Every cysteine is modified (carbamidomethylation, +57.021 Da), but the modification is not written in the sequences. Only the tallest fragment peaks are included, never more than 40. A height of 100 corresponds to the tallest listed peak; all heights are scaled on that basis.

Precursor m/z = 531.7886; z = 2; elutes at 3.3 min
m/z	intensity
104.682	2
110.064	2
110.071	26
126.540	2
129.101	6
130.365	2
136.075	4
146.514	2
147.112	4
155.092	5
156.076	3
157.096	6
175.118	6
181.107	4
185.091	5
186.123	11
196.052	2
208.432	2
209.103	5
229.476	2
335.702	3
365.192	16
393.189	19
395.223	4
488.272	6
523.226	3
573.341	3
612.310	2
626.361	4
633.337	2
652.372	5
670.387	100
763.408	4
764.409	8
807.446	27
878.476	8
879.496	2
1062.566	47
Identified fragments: imm(H) at 110.071, a2 at 157.096, y1 at 175.118, internal AH-CO at 181.107, b2 at 185.091, internal AH at 209.103, y6++ at 335.702, a4 at 365.192, b4 at 393.189, y7-H2O++ at 395.223, y9++ at 488.272, y5 at 573.341, y6-H2O at 652.372, y6 at 670.387, y7 at 807.446, y8 at 878.476, precursor at 1062.566
Call: SPAHPTPLSR [95%]
Modified residues: none
Share of listed intensity explained: 80%
Backbone bonds with an ion: 6 of 9
Neutral mass: 1061.563 Da
Residues the ladder does not order: T6-S9

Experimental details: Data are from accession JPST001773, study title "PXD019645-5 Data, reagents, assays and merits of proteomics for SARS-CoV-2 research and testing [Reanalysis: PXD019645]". Proteolysis: trypsin. Spectra from Orbitrap Fusion Lumos.